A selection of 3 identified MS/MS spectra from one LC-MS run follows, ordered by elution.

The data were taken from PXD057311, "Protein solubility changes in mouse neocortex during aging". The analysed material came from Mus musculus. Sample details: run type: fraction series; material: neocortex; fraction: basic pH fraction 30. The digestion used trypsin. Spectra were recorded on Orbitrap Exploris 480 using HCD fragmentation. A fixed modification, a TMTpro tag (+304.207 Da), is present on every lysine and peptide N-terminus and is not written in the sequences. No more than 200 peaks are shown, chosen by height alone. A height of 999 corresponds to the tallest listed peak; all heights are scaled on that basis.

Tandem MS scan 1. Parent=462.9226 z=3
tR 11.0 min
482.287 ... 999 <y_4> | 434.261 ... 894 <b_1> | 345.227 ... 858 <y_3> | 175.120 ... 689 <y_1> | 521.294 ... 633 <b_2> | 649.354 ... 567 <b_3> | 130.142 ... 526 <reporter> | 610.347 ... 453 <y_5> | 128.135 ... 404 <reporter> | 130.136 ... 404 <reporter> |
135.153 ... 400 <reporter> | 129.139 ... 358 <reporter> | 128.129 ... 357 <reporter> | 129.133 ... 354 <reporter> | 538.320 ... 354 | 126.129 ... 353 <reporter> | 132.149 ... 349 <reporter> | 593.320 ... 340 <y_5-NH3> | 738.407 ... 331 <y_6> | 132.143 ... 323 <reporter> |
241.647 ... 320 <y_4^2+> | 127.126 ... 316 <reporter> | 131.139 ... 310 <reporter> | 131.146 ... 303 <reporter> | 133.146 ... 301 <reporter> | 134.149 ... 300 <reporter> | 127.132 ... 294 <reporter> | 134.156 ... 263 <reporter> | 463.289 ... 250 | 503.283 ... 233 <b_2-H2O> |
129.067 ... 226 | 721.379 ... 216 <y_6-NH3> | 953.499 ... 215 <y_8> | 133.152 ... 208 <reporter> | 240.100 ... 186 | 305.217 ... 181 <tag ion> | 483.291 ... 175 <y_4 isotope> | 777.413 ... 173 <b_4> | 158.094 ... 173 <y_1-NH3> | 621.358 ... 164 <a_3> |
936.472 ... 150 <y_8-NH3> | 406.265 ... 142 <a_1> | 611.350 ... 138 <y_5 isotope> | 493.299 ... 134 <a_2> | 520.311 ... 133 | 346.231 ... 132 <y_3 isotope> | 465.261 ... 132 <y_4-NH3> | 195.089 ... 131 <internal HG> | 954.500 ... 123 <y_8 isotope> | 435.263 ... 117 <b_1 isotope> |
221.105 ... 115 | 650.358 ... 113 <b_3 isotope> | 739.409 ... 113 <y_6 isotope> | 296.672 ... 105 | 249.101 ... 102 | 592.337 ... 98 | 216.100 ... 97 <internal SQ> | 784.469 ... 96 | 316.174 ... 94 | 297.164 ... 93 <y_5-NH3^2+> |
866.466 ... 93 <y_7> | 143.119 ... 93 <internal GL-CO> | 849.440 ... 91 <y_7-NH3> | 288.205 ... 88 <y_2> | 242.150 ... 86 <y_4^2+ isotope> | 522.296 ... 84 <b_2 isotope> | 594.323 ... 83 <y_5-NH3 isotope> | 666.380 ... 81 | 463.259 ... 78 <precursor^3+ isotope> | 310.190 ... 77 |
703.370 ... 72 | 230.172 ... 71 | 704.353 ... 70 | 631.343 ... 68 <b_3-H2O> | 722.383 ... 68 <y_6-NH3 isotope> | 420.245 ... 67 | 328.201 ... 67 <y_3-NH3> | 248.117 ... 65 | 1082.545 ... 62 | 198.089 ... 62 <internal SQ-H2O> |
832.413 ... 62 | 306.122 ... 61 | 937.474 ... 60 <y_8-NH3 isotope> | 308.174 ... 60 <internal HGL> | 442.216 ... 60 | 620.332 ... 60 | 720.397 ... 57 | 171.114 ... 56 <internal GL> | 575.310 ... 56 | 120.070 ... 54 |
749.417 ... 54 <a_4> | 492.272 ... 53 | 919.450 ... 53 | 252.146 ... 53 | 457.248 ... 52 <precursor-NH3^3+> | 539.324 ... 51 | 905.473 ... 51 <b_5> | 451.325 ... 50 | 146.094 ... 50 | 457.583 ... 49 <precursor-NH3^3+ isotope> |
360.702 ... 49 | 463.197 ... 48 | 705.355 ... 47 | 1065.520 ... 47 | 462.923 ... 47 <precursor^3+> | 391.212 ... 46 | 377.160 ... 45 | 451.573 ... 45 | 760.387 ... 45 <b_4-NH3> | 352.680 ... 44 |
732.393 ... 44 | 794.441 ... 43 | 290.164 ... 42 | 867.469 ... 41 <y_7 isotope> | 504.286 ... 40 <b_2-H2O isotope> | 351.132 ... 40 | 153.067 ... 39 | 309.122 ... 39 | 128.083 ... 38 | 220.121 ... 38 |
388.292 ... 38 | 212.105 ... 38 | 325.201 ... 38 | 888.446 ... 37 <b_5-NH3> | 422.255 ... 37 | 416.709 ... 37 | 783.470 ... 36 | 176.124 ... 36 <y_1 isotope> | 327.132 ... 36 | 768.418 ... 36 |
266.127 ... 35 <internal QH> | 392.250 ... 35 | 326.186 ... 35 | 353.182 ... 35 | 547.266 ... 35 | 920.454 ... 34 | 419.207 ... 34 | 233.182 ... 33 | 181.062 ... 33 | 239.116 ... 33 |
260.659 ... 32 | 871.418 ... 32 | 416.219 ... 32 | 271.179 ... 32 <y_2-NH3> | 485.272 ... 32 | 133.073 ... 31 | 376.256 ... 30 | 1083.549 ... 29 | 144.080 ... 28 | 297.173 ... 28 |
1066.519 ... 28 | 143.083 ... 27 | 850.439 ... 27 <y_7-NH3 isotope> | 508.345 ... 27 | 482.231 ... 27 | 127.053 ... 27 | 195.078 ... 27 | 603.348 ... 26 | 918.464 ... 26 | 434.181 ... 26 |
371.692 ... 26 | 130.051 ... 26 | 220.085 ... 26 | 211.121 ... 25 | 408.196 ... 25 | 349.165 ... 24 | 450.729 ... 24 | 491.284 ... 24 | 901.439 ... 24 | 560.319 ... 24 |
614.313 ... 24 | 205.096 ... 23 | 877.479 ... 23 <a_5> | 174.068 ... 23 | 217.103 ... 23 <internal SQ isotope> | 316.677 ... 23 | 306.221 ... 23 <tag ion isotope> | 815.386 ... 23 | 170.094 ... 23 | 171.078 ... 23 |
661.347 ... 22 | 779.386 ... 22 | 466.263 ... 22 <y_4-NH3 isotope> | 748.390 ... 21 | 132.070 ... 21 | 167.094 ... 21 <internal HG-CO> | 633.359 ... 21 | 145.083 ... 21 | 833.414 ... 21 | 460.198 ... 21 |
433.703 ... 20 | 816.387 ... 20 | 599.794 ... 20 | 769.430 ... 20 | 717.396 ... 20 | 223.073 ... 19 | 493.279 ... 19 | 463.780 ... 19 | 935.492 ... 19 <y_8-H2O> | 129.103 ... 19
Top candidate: ESQQQHGLR (very high)
Elemental formula: C51[13C]7H96N18[15N]2O19
Backbone bonds with an ion: 8 of 8
Source protein: Signal recognition particle subunit SRP68 (Srp68, Q8BMA6)
Organism: Mus musculus
Observed mass: 1385.746 Da

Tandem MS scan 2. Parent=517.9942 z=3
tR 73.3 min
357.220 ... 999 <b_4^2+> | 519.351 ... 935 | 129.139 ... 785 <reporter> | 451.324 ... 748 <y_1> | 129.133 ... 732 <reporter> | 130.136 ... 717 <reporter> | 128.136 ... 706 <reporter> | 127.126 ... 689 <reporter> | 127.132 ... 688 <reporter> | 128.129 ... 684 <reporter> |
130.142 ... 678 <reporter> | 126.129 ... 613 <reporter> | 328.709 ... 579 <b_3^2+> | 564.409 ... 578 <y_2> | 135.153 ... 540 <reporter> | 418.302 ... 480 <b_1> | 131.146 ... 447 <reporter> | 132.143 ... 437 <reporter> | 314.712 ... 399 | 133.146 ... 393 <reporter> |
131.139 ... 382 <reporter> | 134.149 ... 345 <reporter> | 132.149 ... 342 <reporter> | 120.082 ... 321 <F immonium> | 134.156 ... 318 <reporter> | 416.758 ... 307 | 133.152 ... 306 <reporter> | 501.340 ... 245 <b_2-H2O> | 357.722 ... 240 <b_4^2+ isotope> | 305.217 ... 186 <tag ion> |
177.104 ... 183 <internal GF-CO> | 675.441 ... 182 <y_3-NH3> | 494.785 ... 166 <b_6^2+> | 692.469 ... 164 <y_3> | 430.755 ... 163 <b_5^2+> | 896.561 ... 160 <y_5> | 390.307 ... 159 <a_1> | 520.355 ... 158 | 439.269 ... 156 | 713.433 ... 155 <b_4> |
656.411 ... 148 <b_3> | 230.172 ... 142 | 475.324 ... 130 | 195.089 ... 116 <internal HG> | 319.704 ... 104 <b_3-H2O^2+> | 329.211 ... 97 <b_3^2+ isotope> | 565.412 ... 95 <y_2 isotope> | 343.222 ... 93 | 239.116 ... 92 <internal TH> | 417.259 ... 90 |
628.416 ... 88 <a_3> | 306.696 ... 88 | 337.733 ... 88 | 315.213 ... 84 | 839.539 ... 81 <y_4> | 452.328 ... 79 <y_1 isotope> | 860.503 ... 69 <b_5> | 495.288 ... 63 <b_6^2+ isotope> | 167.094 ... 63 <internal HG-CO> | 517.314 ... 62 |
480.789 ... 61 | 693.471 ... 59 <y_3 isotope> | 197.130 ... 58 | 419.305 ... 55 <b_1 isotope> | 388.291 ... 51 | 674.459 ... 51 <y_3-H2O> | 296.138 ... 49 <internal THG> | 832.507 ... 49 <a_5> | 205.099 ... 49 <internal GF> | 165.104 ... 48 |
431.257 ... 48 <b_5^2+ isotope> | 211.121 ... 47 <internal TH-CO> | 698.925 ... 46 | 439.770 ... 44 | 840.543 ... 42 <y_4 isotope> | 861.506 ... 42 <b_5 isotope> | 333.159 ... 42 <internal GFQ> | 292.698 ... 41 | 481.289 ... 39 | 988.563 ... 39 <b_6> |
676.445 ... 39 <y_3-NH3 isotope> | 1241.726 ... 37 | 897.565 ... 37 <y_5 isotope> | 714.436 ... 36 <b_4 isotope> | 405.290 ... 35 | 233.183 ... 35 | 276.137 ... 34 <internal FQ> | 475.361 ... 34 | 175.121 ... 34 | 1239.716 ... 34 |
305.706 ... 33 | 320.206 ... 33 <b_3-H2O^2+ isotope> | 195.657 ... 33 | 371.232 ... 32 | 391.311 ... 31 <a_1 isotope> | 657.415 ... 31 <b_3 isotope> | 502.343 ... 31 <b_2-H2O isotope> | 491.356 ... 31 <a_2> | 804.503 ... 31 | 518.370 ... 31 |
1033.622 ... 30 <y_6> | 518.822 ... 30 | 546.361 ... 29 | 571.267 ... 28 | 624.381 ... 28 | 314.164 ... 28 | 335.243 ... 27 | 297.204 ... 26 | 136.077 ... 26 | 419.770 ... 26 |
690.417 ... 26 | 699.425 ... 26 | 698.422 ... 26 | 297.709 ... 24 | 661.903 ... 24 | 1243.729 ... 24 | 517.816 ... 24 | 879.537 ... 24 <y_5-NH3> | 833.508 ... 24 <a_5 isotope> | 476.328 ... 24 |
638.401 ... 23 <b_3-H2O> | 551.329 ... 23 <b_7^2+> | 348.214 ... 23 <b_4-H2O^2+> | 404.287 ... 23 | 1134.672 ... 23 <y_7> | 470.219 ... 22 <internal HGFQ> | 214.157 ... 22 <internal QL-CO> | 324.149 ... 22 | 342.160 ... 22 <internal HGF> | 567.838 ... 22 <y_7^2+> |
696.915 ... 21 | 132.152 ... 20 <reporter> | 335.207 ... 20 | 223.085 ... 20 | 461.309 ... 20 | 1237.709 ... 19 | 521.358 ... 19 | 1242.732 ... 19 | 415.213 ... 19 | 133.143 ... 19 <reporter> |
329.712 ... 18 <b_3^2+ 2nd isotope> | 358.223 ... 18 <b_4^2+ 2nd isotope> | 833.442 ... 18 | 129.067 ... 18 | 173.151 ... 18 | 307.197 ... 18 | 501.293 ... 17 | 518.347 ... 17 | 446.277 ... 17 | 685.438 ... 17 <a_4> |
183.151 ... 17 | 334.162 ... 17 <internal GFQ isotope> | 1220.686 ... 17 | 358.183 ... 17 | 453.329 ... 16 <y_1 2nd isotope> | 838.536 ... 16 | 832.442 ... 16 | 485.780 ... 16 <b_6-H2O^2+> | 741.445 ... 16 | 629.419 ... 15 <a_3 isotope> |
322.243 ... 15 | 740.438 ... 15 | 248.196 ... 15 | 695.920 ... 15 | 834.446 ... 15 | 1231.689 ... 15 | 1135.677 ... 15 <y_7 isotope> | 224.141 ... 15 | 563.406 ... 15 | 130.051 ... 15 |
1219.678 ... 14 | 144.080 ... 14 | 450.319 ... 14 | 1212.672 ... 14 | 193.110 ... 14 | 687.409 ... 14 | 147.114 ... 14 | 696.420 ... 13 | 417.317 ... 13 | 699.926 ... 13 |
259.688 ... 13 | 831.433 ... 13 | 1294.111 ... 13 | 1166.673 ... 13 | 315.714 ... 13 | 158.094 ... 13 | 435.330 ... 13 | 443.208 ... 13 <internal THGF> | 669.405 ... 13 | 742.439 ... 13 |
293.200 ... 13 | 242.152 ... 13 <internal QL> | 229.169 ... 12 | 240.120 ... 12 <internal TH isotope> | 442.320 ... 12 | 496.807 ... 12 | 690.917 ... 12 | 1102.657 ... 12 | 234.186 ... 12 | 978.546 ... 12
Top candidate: ITHGFQLK (very high)
Elemental formula: C60[13C]14H120N14[15N]4O17
Backbone bonds with an ion: 7 of 7
Source protein: CCR4-NOT transcription complex subunit 6-like (Cnot6l, Q8VEG6)
Organism: Mus musculus
Observed mass: 1550.961 Da

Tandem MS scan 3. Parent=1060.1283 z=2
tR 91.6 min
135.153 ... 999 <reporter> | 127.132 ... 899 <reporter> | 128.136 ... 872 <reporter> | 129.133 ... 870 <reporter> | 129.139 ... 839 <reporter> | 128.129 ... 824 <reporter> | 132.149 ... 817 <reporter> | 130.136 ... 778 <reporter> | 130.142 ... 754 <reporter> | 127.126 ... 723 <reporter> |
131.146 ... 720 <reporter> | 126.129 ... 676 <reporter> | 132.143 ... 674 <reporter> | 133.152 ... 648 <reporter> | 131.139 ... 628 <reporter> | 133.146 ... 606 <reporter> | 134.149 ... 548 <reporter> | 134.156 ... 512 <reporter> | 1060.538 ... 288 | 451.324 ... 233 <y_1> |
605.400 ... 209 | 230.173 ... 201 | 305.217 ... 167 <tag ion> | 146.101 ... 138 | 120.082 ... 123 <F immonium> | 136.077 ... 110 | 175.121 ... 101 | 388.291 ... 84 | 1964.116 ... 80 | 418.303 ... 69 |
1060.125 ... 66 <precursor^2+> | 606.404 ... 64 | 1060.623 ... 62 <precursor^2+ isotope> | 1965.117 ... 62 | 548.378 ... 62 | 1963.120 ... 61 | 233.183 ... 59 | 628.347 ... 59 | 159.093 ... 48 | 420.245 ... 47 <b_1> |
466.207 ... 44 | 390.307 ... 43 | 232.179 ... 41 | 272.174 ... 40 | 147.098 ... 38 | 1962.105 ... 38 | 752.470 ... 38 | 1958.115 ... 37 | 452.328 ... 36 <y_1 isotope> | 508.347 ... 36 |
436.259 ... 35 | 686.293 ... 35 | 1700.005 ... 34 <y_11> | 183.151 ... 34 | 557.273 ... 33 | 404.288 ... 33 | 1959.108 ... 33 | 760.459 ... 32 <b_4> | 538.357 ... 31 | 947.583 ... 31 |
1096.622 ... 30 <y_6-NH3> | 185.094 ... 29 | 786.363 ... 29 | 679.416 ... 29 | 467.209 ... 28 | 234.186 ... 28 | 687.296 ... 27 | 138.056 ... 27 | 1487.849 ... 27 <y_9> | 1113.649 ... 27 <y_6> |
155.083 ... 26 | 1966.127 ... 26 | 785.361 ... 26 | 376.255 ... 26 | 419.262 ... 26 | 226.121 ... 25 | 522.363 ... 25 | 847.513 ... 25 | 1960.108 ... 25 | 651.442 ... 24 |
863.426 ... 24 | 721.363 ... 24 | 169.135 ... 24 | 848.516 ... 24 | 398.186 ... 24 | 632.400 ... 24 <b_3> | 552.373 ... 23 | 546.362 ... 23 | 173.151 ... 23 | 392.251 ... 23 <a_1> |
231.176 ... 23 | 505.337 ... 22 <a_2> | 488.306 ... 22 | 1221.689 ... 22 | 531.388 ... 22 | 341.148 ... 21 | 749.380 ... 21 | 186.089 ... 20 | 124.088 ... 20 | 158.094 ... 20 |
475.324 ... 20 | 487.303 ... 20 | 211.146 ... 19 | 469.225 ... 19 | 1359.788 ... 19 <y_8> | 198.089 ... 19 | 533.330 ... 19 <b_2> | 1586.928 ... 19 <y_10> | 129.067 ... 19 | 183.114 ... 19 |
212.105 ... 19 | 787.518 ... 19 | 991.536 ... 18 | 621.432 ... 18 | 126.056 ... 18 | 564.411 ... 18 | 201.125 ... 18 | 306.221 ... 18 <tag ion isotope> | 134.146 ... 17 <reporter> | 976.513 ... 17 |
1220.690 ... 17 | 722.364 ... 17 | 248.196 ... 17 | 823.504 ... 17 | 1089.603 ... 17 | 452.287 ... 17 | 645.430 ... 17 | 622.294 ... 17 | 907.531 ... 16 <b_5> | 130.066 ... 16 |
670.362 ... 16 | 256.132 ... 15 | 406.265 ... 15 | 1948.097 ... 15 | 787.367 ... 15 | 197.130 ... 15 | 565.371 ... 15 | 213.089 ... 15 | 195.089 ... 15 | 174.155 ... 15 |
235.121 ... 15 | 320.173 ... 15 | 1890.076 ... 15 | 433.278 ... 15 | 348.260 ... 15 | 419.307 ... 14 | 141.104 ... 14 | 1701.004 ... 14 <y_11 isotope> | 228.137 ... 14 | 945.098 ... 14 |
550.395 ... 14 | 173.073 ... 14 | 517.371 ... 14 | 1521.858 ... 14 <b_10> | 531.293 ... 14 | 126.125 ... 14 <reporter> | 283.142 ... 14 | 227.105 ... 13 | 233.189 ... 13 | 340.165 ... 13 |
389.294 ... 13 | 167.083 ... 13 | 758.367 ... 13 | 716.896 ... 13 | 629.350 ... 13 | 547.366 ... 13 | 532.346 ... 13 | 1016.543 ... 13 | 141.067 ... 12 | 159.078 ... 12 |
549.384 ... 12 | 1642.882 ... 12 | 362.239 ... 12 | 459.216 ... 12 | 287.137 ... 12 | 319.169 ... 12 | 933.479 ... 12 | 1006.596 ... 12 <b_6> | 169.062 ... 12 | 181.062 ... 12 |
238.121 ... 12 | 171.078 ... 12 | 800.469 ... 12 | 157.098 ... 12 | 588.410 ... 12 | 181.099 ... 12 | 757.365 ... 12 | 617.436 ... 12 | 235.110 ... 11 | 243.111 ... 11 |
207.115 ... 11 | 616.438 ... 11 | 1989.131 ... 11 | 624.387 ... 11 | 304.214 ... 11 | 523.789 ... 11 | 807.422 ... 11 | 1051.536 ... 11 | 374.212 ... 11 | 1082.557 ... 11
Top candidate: DIVQFVPFRDFK (very high)
Elemental formula: C89[13C]14H157N19[15N]4O24
Backbone bonds with an ion: 8 of 11
Source protein: Copine-6 (Cpne6, Q9Z140)
Organism: Mus musculus
Observed mass: 2118.242 Da